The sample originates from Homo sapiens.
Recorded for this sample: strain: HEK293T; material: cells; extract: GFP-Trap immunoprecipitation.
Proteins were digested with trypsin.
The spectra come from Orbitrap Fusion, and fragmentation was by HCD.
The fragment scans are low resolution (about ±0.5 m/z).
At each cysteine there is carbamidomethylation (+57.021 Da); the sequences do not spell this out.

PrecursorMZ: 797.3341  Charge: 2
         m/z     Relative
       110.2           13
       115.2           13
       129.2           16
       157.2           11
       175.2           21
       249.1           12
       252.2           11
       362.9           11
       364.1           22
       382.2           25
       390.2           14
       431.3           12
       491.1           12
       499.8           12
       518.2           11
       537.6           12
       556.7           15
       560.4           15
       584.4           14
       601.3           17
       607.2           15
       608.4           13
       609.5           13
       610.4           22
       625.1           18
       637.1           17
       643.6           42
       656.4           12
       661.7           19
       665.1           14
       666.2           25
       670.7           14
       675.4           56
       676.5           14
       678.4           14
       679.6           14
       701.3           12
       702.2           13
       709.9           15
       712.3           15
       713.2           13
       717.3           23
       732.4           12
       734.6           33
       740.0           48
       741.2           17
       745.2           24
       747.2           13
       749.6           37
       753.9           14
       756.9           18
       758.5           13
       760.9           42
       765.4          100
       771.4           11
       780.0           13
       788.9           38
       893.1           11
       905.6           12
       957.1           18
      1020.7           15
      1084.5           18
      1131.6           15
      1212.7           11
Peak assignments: 175.2 is y1 | 431.3 is y3 | 560.4 is y4 | 675.4 is y5 | 1084.5 is y8 | 1212.7 is y9 | 740.0 is y11^2+ | 382.2 is b3 | 157.2 is y1-H2O | 364.1 is b3-H2O | 607.2 is b5-H2O | 110.2 is imm. H | 676.5 is y5 M+1
Sequences that fit:
- DEHQDFM[Oxidation]DEQKR (99%)
Molecular formula: C64H96N20O26S | Calculated mass: 1592.6525 Da | Cleavages seen: 7 of 11 | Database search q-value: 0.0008 | Observed mass: 1592.654 Da